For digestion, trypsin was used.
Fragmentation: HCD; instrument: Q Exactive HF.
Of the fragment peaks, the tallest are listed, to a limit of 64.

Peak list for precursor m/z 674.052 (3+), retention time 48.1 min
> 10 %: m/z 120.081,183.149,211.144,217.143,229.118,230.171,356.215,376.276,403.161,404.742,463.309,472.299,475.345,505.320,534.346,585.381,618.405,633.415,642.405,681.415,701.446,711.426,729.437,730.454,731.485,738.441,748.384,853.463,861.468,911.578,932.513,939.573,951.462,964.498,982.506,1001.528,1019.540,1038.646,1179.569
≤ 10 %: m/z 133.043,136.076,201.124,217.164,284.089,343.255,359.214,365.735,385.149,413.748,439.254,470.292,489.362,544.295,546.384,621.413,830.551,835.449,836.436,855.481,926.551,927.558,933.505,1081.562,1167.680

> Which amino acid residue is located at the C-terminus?
The residue is lysine (K).

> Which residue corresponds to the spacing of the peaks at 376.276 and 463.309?
Spacing 87.033 -> serine (S), residue mass 87.032.

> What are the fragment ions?
imm. F 120.081
internal PL-CO 183.149
internal VE-CO 201.124
internal PL 211.144
internal VE 229.118
whole tag 230.171
b1 359.214
y1 376.276
internal PLVE 439.254
y2 463.309
b2 472.299
y3 534.346
b3 585.381
b4 642.405
y4 681.415
b5-H2O 711.426
b5 729.437
y5 738.441
y6-H2O 835.449
y6-NH3 836.436
y6 853.463
a7 911.578
b7 939.573
y7-H2O 964.498
y7 982.506
b8 1038.646
b9 1167.680

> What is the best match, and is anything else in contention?
(tmt)-ELLGSPLVEN(deam)GFASK(tmt), 99%

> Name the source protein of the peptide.
E3 SUMO-protein ligase RanBP2 (Ranbp2, A0A8I5YC36), residues 1379 to 1393.

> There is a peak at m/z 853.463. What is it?
For m/z 853.463, the assignment is y6: the last 6 residues (NGFASK), charge 1+.

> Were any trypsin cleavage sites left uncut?
None.

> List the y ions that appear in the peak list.
y1, y2, y3, y4, y5, y6 and y7.